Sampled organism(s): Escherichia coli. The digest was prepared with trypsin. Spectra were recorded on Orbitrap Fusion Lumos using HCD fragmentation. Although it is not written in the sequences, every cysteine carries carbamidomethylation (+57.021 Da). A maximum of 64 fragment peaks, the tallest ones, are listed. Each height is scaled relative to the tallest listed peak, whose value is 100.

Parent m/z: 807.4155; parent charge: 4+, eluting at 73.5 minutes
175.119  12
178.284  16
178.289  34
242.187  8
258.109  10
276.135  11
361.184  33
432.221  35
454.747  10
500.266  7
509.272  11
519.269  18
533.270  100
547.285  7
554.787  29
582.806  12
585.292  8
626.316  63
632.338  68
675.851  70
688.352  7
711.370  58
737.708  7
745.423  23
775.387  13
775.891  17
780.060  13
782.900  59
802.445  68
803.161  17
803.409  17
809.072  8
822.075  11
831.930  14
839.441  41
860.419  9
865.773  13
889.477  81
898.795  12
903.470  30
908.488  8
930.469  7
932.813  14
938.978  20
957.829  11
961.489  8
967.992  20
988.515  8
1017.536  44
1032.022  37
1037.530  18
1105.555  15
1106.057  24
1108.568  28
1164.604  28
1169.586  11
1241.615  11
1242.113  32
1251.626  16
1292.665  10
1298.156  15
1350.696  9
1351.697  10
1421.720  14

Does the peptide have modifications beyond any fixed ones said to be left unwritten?
Yes. Modification list: methylation on E11 and methylation on E14.

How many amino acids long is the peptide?
A total of 29 residues.

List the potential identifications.
KHEIISEAEAE[Methyl]VAE[Methyl]IQEQFQSGLVTAGER - very likely

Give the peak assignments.
175.119: y(1), 258.109: QE internal, 276.135: QF internal, 361.184: y(3), 432.221: y(4), 454.747: b(8)(2+), 500.266: y(10)-H2O(2+), 509.272: y(10)(2+), 519.269: b(9)(2+), 533.270: y(5), 554.787: b(10)(2+), 582.806: y(11)(2+), 626.316: b(11)(2+), 632.338: y(6), 675.851: b(12)(2+), 688.352: b(18)(3+), 711.370: b(13)(2+), 745.423: y(7), 775.387: y(14)(2+), 775.891: y(14)(2+) iso1, 780.060: b(20)(3+), 782.900: b(14)(2+), 802.445: y(8), 803.161: parent-NH3(4+), 803.409: parent-NH3(4+) iso1, 809.072: b(21)(3+), 831.930: y(15)(2+), 839.441: b(15)(2+), 865.773: b(23)(3+), 889.477: y(9), 898.795: b(24)(3+), 903.470: b(16)(2+), 908.488: b(8), 930.469: y(17)-NH3(2+), 938.978: y(17)(2+), 967.992: b(17)(2+), 988.515: y(18)(2+), 1017.536: y(10), 1032.022: b(18)(2+), 1037.530: b(9), 1105.555: b(19)(2+), 1106.057: b(19)(2+) iso1, 1108.568: b(10), 1164.604: y(11), 1169.586: b(20)(2+), 1241.615: b(22)(2+), 1242.113: b(22)(2+) iso1, 1251.626: b(11), 1292.665: y(12), 1298.156: b(23)(2+), 1350.696: b(12), 1351.697: b(12) iso1, 1421.720: b(13)